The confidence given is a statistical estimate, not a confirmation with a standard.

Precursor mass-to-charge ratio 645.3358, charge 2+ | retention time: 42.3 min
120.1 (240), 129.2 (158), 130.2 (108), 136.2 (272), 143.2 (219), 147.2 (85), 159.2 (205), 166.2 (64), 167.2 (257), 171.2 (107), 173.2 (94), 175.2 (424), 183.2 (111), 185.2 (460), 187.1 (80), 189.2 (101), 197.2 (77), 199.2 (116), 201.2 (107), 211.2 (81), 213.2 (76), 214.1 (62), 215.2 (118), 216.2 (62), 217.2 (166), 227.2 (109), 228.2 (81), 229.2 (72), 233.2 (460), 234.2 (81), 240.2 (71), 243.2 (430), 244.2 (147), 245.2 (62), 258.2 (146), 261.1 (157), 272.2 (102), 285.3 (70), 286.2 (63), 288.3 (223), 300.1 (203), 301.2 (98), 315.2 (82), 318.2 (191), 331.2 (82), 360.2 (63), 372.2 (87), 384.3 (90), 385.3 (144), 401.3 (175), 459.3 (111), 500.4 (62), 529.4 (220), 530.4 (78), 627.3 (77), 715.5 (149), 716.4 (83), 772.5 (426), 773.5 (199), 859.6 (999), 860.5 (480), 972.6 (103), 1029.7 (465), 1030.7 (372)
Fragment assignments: 175.2 = y1+ | 288.3 = y2+ | 401.3 = y3+ | 529.4 = y4+ | 715.5 = y5+ | 772.5 = y6+ | 859.6 = y7+ | 972.6 = y8+ | 1029.7 = y9+ | 261.1 = b2+ | 318.2 = b3+ | 384.3 = y3-NH3+ | 243.2 = b2-H2O+ | 300.1 = b3-H2O+ | 500.4 = b5-H2O+ | 233.2 = a2+ | 159.2 = immonium W | 530.4 = y4+ iso1 | 716.4 = y5+ iso1 | 773.5 = y6+ iso1 | 860.5 = y7+ iso1 | 1030.7 = y9+ iso1
Proposed sequence: EMGLSGWQIIR
Conf.: almost certain
Other contenders: -
PTMs: none | Formula: C57H92N16O16S | Theoretical neutral mass: 1288.6598 Da | Bonds covered: 9 of 10 | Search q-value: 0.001 | Protein match: Lamin-C isoform X1 (LOC413222, A0A7M7IPV2) | Location: 477-487 | Organism: Apis mellifera | Stretches of unproven order: E1-M2

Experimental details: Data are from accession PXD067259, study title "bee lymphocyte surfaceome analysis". Origin (species): Apis mellifera. Sample conditions: material: hemocytes; extract: cell-surface tryptic shaving peptides. The digesting enzyme was trypsin. Instrument: Orbitrap Exploris 240, HCD. Fragment m/z values are accurate only to about 0.5.